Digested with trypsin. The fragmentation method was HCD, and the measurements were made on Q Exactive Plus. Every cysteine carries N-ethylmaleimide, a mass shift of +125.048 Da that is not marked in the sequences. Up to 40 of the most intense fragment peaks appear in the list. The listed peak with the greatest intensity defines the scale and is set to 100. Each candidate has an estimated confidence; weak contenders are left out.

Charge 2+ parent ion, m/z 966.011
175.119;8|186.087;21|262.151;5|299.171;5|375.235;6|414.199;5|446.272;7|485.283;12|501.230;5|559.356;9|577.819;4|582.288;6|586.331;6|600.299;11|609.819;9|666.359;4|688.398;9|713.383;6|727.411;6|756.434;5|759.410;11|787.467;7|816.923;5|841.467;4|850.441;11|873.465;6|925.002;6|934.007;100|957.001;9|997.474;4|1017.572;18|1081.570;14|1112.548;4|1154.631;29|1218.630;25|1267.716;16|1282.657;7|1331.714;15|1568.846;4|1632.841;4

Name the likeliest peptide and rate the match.
GQIDSVIHM(+15.99)FVELALSR (99%)

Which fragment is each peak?
175.119  y1
186.087  b2
262.151  y2
299.171  b3
375.235  y3
414.199  b4
446.272  y4
501.230  b5
559.356  y5
577.819  y10-CH4SO++
582.288  b6-H2O
600.299  b6
609.819  y10++
666.359  y11++
688.398  y6
713.383  b7
727.411  y13-CH4SO++
759.410  y13++
787.467  y7
816.923  y14++
841.467  y15-CH4SO++
850.441  b8
873.465  y15++
934.007  precursor-CH4SO++
957.001  precursor-H2O++
997.474  b9
1017.572  y9-CH4SO
1081.570  y9
1154.631  y10-CH4SO
1218.630  y10
1267.716  y11-CH4SO
1331.714  y11
1568.846  y14-CH4SO
1632.841  y14

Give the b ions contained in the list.
b2, b3, b4, b5, b6, b7, b8 and b9.

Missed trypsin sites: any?
No site was missed.

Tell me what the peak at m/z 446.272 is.
The signal at m/z 446.272 is annotated y4: the last 4 residues (ALSR), charge 1+.